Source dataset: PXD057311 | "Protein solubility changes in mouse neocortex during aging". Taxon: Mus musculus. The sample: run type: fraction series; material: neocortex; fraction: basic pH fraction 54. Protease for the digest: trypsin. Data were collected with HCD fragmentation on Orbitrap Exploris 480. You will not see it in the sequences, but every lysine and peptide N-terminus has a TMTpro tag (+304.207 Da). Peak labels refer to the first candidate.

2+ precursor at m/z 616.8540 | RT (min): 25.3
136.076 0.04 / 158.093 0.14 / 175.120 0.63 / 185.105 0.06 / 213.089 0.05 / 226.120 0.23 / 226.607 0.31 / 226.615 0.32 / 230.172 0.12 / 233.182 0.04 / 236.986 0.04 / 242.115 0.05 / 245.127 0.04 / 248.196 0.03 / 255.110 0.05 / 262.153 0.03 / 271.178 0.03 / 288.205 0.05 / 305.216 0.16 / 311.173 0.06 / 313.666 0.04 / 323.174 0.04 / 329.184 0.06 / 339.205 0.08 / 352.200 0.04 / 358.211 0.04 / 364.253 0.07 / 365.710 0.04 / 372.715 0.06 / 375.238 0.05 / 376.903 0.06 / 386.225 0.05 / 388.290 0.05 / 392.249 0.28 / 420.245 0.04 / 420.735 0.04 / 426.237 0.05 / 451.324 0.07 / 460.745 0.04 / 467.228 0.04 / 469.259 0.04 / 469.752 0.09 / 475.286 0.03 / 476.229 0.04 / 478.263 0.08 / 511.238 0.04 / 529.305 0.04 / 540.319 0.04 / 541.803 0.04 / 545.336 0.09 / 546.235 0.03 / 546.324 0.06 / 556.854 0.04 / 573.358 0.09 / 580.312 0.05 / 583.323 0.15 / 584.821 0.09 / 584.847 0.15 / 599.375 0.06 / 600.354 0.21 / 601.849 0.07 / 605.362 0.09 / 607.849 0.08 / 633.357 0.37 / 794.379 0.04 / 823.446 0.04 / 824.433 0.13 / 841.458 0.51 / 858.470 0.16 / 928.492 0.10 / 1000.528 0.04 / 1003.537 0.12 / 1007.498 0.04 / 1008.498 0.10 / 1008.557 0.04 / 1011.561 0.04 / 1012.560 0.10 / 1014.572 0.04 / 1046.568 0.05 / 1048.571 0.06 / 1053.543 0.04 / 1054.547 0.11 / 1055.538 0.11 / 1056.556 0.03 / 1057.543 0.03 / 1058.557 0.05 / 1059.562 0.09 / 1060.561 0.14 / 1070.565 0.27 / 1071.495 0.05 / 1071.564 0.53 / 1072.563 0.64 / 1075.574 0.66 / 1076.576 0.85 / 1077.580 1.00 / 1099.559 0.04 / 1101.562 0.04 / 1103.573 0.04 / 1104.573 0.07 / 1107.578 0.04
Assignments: 175.120 [y1 +R]; 262.153 [y2 +S]; 375.238 [y3 +L]; 600.354 [y5 +PQ]; 841.458 [y8 +PGS]; 392.249 [b1 +S]; 546.324 [b3 +PG]; 633.357 [b4 +S]; 858.470 [b6 +PQ]; 158.093 [y1-NH3]; 245.127 [y2-NH3]; 358.211 [y3-NH3]; 583.323 [y5-NH3]; 823.446 [y8-H2O]; 824.433 [y8-NH3]; 364.253 [a1]; 605.362 [a4]; 607.849 [parent-H2O 2+]; 242.115 [int(PGS)]; 311.173 [int(QLS-H2O)]; 329.184 [int(QLS)]; 339.205 [int(PQL)]; 426.237 [int(SPQL)]; 467.228 [int(PGSPQ)]; 580.312 [int(PGSPQL)]; 305.216 [cleaved tag]
Likeliest peptide: SPGSPQLSR
Posterior probability: 98%
Next best: -
Molecular formula: C46[13C]7H90N14[15N]2O17 | Theoretical neutral mass: 1231.6845 Da | Explained intensity: 30% | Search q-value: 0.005 | Protein match: Synapsin-3 (Syn3, Q8JZP2) | Location: 480-488 | Precursor neutral mass: 1231.693 Da